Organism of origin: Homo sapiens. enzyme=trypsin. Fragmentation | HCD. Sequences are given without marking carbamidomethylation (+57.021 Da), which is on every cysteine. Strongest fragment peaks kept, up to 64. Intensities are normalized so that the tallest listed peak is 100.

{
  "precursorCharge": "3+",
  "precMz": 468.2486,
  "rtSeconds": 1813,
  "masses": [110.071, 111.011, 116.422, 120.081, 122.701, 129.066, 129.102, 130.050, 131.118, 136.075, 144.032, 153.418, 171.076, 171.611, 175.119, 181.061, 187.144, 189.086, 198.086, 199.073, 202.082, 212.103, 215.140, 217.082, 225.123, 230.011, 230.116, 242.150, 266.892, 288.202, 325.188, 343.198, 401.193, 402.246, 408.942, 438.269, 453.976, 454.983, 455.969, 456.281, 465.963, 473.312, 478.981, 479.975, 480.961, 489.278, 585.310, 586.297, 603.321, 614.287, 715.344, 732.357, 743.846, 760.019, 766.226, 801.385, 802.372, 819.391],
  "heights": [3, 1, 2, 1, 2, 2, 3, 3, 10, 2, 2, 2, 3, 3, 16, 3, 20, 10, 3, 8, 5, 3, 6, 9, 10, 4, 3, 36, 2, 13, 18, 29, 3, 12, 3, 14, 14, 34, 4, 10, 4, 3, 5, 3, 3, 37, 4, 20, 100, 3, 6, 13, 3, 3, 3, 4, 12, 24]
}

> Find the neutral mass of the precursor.
First m/z − 1.00728, then × 3: 1401.724 Da.

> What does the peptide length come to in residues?
A total of 12 residues.

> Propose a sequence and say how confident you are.
LQTLQSENSNLR, 99%

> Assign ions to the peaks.
175.12: y1 | 187.14: int TL-CO | 189.09: int SE-CO | 199.07: int SE-H2O | 202.08: int NS | 215.14: int TL | 217.08: int SE | 225.12: b2-NH3 | 242.15: b2 | 288.20: y2 | 325.19: b3-H2O | 343.20: b3 | 401.19: y7-H2O²⁺ | 402.25: y3 | 438.27: b4-H2O | 456.28: b4 | 489.28: y4 | 585.31: y5-H2O | 586.30: y5-NH3 | 603.32: y5 | 715.34: y6-NH3 | 732.36: y6 | 801.39: y7-H2O | 802.37: y7-NH3 | 819.39: y7

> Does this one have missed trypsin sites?
No missed cleavages.